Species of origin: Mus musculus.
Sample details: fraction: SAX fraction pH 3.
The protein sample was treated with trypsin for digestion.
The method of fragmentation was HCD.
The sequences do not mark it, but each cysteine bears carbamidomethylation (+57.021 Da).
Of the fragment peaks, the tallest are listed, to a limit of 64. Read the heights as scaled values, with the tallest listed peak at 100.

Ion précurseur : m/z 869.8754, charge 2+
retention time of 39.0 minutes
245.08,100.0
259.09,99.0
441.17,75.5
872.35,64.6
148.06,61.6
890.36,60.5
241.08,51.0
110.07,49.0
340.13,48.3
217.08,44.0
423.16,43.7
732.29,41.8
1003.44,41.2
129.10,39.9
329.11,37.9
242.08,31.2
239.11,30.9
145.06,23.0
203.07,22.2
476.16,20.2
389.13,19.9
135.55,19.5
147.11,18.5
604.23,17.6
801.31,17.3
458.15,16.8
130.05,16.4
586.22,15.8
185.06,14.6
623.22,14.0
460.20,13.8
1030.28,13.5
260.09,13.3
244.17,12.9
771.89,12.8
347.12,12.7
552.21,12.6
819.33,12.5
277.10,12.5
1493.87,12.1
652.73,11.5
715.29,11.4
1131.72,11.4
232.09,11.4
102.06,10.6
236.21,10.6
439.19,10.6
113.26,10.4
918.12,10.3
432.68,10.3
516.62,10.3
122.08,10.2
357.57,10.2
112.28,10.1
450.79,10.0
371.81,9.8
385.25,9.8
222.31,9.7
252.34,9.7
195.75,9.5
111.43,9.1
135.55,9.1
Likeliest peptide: SDHTYQSALLSGSDEE [confident, 99%]
Formula: C71H107N19O32 | Monoisotopic mass: 1737.7330 Da | Precursor mass error: +1.9 ppm | Explained intensity: 69% | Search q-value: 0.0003 | From protein: Transmembrane protein 45B (Tmem45b, Q8VCZ2) | Location: 263-278 | Organism: Mus musculus | Observed mass: 1737.736 Da
Fragment ions: 102.06 is immonium E; 110.07 is immonium H; 130.05 is y1-H2O; 145.06 is int SG; 148.06 is y1; 185.06 is b2-H2O; 203.07 is b2; 217.08 is int DE-CO; 232.09 is int SGS; 239.11 is int HT; 242.08 is int GSD-H2O; 245.08 is int DE; 259.09 is y2-H2O; 260.09 is int GSD; 277.10 is y2; 340.13 is b3; 347.12 is int SGSD; 385.25 is int SALL; 389.13 is int GSDE; 423.16 is b4-H2O; 441.17 is b4; 586.22 is b5-H2O; 604.23 is b5; 623.22 is y6; 732.29 is b6; 801.31 is b7-H2O; 819.33 is b7; 872.35 is b8-H2O; 890.36 is b8; 1003.44 is b9